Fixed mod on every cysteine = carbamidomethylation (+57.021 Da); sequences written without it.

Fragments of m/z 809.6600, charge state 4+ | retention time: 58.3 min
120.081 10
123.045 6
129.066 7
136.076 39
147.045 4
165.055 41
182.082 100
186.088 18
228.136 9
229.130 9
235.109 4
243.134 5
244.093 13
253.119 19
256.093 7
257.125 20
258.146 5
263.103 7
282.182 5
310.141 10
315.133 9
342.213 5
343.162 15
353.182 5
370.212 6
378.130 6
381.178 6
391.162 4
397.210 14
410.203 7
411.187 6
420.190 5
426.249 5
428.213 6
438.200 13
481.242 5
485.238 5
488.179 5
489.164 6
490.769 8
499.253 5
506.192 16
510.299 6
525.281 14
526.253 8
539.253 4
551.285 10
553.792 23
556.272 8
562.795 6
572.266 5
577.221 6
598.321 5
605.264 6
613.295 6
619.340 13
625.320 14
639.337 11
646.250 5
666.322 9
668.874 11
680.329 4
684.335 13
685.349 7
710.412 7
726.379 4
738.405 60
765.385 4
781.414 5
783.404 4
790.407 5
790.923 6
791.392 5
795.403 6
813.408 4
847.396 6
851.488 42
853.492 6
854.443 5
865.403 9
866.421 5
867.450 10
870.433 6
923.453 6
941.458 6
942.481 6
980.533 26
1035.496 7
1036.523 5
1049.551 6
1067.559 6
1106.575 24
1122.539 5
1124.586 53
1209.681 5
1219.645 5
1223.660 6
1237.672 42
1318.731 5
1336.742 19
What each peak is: 182.082 y1+, 738.405 b7+, 1124.586 b11+, 851.488 b8+, 1237.672 b12+, 136.076 imm(Y), 980.533 b9+, 1106.575 b11-H2O+, 257.125 int GAGA, 253.119 y2+, 1336.742 b13+, 186.088 int GQ, 506.192 int QDFD, 343.162 int VQD, 625.320 int PLADEV, 397.210 int PLAD, 244.093 int QD, 438.200 y5+, 639.337 b6+, 310.141 y3+, 551.285 y6+, 120.081 imm(F), 865.403 y9+, 228.136 int VQ, 315.133 int GQE, 526.253 int PLADE, 710.412 a7+, 263.103 int DF, 129.066 int GA, 381.178 y4+, 1067.559 b10+, 378.130 int DFD, 847.396 y9-H2O+, 428.213 int IGQE, 510.299 b5+, 1049.551 b10-H2O+, 243.134 int IE, 258.146 int SGL, 1122.539 y12+, 1209.681 a12+, 282.182 int PLA, 1318.731 b13-H2O+, 391.162 int QDF, 235.109 y2-H2O+, 680.329 y7+
Peptide call: LPLADEVIESGLVQDFDASLSGIGQELGAGAY selected as M+1 - 0.90
PTMs: none
Molecular formula: C143H224N34O51
Calculated monoisotopic mass: 3233.5980 Da
Cleavages seen: 18 of 31
Source protein: Alpha-globin transcription factor CP2 (TFCP2, Q12800)
Residues: 7-38
Taxon: Homo sapiens
Neutral mass: 3234.611 Da (M+1 peak)
Order not shown by the fragments: L1-D5, Q14-L20, S21-I23, G24-Q25

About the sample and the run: Sample source (organism): Homo sapiens. Fragment ions were generated by HCD.